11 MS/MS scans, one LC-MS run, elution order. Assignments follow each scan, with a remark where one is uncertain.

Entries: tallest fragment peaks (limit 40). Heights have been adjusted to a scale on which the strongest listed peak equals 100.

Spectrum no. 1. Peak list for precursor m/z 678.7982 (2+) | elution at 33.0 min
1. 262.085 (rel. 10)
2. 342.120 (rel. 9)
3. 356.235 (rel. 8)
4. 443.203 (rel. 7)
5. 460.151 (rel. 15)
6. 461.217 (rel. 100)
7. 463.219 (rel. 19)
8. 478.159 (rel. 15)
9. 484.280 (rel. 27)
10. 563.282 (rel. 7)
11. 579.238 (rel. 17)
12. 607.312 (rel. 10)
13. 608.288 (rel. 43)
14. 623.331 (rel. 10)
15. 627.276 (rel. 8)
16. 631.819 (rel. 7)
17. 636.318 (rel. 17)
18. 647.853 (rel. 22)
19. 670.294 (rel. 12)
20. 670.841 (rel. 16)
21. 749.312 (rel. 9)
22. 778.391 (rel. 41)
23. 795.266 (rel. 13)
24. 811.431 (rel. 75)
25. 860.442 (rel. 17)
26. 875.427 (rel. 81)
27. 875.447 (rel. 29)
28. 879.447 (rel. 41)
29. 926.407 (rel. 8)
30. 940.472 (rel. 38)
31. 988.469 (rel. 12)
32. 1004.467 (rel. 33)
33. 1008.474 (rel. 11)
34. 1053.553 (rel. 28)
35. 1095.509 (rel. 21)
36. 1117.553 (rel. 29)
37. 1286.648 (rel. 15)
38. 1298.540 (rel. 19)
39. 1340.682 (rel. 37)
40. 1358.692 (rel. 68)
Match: TC(+57.02)SETVAFPC(+57.02)GK [0.99]
Order not fixed by the main ion series: T1-C2, V6-A7, P9-K12
Assigned peaks: 262.085 is b_2, 460.151 is b_4-H2O, 461.217 is y_4, 478.159 is b_4, 608.288 is y_5, 670.294 is precursor-NH3²⁺, 749.312 is b_7, 778.391 is y_7, 879.447 is y_8, 1008.474 is y_9, 1095.509 is y_10

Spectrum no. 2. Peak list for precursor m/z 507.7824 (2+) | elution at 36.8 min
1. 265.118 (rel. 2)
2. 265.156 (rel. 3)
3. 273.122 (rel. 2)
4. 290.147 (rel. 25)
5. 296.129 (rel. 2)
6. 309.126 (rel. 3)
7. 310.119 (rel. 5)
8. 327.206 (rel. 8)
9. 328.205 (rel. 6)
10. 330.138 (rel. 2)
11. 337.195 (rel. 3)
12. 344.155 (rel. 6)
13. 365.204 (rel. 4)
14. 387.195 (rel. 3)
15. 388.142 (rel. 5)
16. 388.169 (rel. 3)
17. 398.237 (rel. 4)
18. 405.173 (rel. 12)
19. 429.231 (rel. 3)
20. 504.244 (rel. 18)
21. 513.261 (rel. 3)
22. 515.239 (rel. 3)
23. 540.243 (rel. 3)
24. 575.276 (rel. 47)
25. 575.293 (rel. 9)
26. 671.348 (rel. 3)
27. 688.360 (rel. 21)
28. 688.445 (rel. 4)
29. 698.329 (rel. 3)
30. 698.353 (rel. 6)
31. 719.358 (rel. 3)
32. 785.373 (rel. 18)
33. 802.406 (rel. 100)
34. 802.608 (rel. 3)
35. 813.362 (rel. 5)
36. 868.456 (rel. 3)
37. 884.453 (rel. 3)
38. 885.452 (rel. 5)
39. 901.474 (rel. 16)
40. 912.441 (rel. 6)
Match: LVNIAVDDR [0.99]
Order not fixed by the main ion series: D8-R9
Assigned peaks: 273.122 is y_2-NH3, 290.147 is y_2, 327.206 is b_3, 388.142 is y_3-NH3, 398.237 is internal VNIA, 405.173 is y_3, 504.244 is y_4, 575.276 is y_5, 671.348 is y_6-NH3, 688.360 is y_6, 785.373 is y_7-NH3, 802.406 is y_7, 884.453 is y_8-NH3, 901.474 is y_8

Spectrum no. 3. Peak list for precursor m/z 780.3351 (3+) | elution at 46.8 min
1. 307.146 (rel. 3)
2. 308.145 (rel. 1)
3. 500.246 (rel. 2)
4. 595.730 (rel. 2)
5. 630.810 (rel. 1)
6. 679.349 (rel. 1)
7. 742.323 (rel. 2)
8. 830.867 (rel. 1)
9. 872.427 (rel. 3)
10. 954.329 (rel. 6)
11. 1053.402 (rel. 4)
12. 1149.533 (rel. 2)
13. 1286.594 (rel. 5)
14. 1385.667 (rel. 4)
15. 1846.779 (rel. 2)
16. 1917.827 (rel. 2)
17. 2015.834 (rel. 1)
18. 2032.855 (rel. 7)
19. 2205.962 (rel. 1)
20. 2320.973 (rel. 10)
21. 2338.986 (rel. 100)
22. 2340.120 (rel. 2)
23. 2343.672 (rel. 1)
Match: DRIDC(+57.02)VLYNHVC(+57.02)DGEADC(+57.02)K [0.50]; else DRIDC(+57.02)VIYNHVC(+57.02)DGEADC(+57.02)K [0.50]
I/L variants: identical fragment masses.
Assigned peaks (first sequence): 307.146 is y_2, 500.246 is b_4, 595.730 is y_10²⁺, 742.323 is b_6-NH3, 830.867 is b_13²⁺, 872.427 is b_7, 954.329 is y_8, 1053.402 is y_9, 1149.533 is b_9, 1286.594 is b_10, 1385.667 is b_11, 1846.779 is b_15, 1917.827 is b_16, 2015.834 is b_17-NH3, 2032.855 is b_17, 2205.962 is y_18-H2O, 2338.986 is precursor

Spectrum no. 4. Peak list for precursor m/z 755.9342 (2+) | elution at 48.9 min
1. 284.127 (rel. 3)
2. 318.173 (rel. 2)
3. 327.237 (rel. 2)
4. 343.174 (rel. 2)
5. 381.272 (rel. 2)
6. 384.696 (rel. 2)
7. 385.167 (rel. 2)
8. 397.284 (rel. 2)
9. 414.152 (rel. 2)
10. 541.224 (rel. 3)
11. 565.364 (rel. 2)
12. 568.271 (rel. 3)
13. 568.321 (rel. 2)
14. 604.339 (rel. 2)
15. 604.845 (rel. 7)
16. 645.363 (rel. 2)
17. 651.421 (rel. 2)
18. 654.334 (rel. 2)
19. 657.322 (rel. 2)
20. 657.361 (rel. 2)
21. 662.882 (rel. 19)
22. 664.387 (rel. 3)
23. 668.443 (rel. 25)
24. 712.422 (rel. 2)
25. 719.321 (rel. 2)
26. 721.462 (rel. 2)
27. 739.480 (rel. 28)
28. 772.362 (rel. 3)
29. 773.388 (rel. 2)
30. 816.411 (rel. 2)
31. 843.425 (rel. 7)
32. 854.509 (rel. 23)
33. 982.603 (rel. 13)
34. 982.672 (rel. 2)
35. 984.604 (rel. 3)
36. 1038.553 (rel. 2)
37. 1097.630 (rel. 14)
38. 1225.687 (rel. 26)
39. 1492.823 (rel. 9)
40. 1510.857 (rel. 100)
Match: SVVQDKDAPLAVLR [0.99]
Order not fixed by the main ion series: P9-R14
Assigned peaks: 604.339 is y_11-H2O²⁺, 651.421 is y_6-NH3, 657.361 is b_6, 662.882 is y_12²⁺, 668.443 is y_6, 712.422 is y_13²⁺, 739.480 is y_7, 843.425 is b_8, 854.509 is y_8, 982.603 is y_9, 1097.630 is y_10, 1225.687 is y_11, 1510.857 is precursor

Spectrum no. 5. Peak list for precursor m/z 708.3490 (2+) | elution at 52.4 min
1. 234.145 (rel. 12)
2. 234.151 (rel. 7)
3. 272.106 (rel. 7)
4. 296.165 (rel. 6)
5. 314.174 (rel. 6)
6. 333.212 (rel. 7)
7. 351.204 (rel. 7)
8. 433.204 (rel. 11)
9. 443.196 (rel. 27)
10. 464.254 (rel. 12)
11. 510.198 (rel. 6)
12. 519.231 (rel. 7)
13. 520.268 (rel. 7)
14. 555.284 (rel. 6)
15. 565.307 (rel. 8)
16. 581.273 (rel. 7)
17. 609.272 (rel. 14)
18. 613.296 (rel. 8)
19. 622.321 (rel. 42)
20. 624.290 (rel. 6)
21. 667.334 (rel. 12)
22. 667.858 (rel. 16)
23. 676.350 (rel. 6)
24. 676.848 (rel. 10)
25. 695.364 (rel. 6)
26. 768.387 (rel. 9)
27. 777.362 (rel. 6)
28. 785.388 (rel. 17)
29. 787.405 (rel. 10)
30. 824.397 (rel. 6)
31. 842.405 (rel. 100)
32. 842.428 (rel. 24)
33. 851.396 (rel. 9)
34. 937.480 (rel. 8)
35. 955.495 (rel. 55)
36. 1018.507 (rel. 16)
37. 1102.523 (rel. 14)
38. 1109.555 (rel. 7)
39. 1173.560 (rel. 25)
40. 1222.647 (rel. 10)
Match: ELAM(+15.99)LGYGTMVSK [0.50]; else EIAM(+15.99)LGYGTMVSK [0.50]
I/L variants: identical fragment masses.
Assigned peaks (first sequence): 234.145 is y_2, 296.165 is b_3-H2O, 314.174 is b_3, 333.212 is y_3, 443.196 is b_4-H2O, 464.254 is y_4, 565.307 is y_5, 613.296 is b_6-H2O, 622.321 is y_6, 676.350 is precursor-CH4SO²⁺, 785.388 is y_7, 824.397 is y_8-H2O, 842.405 is y_8, 851.396 is b_8, 937.480 is y_9-H2O, 955.495 is y_9, 1102.523 is y_10, 1173.560 is y_11, 1222.647 is y_12-CH4SO

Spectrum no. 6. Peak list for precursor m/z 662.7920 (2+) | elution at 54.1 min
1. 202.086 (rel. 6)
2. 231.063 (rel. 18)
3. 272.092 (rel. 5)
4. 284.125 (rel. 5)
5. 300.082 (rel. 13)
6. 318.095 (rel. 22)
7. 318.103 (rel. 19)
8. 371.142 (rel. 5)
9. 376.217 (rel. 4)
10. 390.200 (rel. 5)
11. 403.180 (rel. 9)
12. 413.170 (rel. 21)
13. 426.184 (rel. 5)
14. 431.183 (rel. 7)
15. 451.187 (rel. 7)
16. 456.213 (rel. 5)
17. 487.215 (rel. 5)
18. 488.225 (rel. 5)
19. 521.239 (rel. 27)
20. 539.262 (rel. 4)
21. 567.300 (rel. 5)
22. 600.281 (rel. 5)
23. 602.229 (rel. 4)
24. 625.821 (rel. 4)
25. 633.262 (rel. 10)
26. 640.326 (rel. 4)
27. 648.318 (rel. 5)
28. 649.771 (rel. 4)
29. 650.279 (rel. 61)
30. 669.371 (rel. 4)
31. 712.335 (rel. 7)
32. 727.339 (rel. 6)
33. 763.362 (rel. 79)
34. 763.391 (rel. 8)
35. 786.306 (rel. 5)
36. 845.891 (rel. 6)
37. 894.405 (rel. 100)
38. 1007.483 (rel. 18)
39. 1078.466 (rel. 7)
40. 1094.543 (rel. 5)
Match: DDSLMIEMNEK [0.99]
Order not fixed by the main ion series: N9-K11
Assigned peaks: 231.063 is b_2, 300.082 is b_3-H2O, 318.095 is b_3, 390.200 is y_3, 413.170 is b_4-H2O, 431.183 is b_4, 521.239 is y_4, 539.262 is y_9-NH3²⁺, 633.262 is y_5-NH3, 650.279 is y_5, 763.362 is y_6, 894.405 is y_7, 1007.483 is y_8, 1094.543 is y_9

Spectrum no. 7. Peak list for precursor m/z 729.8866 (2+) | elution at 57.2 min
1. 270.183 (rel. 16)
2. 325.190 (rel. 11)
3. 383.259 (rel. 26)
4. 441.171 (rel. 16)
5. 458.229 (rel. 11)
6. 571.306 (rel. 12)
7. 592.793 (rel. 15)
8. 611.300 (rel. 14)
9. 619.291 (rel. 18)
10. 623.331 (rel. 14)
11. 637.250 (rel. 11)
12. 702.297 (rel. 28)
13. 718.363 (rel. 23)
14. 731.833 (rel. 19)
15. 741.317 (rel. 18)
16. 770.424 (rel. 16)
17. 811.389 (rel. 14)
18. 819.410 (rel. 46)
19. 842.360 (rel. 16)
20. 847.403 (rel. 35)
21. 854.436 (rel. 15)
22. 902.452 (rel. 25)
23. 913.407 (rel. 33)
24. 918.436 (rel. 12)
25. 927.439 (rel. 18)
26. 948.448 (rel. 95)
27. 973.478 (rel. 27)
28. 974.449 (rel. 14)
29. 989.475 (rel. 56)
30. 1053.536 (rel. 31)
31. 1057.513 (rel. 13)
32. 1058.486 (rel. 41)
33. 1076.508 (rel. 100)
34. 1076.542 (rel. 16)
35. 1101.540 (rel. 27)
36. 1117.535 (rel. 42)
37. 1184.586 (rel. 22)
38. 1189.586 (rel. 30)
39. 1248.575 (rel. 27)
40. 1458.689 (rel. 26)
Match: AVVIQETVEDIDK [0.99]
Order not fixed by the main ion series: A1-V3, E9-K13
Assigned peaks: 270.183 is b_3, 383.259 is b_4, 619.291 is y_5, 623.331 is b_6-NH3, 718.363 is y_6, 819.410 is y_7, 948.448 is y_8, 1058.486 is y_9-H2O, 1076.508 is y_9, 1189.586 is y_10

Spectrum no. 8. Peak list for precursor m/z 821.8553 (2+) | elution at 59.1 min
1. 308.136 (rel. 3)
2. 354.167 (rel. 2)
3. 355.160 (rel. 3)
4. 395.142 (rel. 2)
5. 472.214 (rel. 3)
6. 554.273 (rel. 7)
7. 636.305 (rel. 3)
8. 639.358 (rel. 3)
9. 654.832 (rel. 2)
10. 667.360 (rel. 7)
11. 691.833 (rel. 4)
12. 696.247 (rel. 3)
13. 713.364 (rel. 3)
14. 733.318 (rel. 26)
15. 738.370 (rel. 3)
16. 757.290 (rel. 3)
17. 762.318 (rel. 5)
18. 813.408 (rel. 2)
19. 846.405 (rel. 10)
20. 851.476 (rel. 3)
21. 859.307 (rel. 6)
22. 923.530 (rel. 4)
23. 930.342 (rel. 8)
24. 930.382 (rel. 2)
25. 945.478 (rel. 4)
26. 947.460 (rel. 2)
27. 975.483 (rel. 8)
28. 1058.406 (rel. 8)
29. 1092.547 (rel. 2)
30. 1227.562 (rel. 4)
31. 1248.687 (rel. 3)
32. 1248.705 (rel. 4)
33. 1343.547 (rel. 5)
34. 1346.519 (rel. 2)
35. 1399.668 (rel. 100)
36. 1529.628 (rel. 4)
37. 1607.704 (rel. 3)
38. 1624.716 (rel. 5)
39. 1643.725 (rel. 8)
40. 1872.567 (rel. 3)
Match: LWGDLQAYC(+57.02)C(+57.02)DGGK [0.90]
Order not fixed by the main ion series: G3-D4, C9-K14
Assigned peaks: 472.214 is b_4, 696.247 is y_6, 713.364 is b_6, 859.307 is y_7, 930.342 is y_8, 947.460 is b_8, 1058.406 is y_9, 1343.547 is y_12, 1529.628 is y_13
Probable co-eluting peptide: C(+57.02)YAPDIANGAVIGPPK/2 at m/z 821.92, with 395.142 is b_3, 923.530 is y_10, 1248.705 is y_13, 1399.668 is b_14

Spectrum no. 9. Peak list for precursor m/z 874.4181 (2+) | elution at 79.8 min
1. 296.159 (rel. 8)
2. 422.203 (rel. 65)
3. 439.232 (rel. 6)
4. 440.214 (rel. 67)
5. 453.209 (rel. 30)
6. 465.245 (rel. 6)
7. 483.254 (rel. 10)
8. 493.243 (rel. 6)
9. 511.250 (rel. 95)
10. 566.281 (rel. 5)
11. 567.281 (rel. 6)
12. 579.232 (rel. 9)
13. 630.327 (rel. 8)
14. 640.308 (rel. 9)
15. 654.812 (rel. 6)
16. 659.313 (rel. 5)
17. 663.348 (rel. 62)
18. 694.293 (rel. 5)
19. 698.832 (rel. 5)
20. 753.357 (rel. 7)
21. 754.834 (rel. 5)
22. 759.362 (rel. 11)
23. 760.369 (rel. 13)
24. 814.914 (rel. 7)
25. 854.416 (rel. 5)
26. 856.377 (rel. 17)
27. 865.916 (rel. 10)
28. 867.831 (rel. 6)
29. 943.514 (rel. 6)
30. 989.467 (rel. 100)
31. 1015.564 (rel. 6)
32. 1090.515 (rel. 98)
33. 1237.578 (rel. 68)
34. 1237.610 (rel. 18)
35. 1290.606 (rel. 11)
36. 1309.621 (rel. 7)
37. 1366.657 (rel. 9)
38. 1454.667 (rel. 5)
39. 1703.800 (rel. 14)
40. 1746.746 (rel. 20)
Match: (-17.03)-QLASGAFTDPNPLYDR [0.90]
Order not fixed by the main ion series: Q1-A3, S4-G5, D9-N11, P12-L13, Y14-R16
Assigned peaks: 296.159 is b_3, 422.203 is b_5-H2O, 440.214 is b_5, 453.209 is y_3, 483.254 is a_6, 493.243 is b_6-H2O, 511.250 is b_6, 640.308 is b_7-H2O, 654.812 is y_11²⁺, 663.348 is y_5, 753.357 is y_14-H2O²⁺, 759.362 is b_8, 760.369 is y_6-NH3, 856.377 is b_9-H2O, 989.467 is y_8, 1090.515 is y_9, 1237.578 is y_10, 1290.606 is y_11-H2O

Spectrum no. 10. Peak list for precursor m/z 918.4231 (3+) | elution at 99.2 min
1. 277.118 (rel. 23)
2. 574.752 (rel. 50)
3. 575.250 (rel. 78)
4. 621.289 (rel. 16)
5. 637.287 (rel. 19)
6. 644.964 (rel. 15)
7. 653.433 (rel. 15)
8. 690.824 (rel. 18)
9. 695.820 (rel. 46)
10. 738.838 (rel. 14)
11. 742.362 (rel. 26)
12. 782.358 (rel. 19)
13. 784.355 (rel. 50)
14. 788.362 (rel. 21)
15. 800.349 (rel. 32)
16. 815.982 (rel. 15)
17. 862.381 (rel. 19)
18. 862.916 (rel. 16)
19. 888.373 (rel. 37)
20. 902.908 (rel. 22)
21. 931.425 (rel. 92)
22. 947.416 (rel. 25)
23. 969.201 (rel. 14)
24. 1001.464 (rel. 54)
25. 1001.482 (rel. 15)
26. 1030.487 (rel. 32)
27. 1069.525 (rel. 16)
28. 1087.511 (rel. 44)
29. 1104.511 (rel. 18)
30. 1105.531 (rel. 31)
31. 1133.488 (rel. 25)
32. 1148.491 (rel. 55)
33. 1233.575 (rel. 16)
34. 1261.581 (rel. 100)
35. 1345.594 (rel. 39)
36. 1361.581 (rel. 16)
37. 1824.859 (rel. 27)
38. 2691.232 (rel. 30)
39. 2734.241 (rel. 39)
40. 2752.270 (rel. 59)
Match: TEHLEDYLM(+15.99)LFEEGVFYDIDMK [0.90]
Order not fixed by the main ion series: T1-Y7, D18-K22
Assigned peaks: 277.118 is internal FE, 574.752 is b_9²⁺, 621.289 is y_5, 695.820 is b_11-H2O²⁺, 784.355 is y_6, 862.381 is b_14²⁺, 888.373 is b_7, 902.908 is b_15-H2O²⁺, 931.425 is y_7, 1001.464 is b_8, 1030.487 is y_8, 1087.511 is y_9, 1148.491 is b_9, 1233.575 is a_10, 1261.581 is b_10, 1345.594 is y_11

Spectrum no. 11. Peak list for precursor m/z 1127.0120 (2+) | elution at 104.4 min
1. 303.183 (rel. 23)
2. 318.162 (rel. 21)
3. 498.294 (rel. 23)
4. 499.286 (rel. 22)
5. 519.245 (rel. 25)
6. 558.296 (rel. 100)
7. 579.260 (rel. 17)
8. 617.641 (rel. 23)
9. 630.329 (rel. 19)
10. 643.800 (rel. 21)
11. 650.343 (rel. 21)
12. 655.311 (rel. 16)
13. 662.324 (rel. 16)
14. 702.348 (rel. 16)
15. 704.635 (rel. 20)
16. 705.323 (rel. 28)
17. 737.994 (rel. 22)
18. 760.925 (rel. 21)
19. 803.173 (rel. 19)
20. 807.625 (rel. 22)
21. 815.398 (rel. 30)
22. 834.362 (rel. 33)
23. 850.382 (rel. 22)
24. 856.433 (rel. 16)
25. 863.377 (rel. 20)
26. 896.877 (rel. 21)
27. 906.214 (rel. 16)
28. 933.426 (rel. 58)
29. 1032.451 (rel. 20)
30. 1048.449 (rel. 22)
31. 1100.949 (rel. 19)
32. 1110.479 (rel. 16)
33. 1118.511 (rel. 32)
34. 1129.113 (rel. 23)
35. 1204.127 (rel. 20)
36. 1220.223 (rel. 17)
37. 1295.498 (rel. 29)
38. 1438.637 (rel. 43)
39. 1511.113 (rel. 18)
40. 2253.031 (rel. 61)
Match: DLMVVAGEYNIDVEEGSEQR [0.90]
Order not fixed by the main ion series: D1-V5, A6-E8, Y9-I11, E15-G16, S17-E18, Q19-R20
Assigned peaks: 303.183 is y_2, 519.245 is y_4, 558.296 is b_5, 705.323 is y_6, 815.398 is b_8, 834.362 is y_7, 933.426 is y_8, 1048.449 is y_9, 1118.511 is precursor-NH3²⁺, 1438.637 is y_12, 2253.031 is precursor

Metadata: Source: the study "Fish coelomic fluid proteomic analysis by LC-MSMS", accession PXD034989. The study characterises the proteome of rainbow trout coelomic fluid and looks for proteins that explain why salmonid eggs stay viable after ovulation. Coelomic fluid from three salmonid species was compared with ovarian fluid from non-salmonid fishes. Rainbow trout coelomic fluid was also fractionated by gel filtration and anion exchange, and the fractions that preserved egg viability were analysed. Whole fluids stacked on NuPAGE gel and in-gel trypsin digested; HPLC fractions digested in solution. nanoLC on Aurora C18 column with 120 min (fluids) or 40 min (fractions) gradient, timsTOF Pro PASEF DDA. The proteins were cleaved with trypsin. Spectrometer: timsTOF Pro.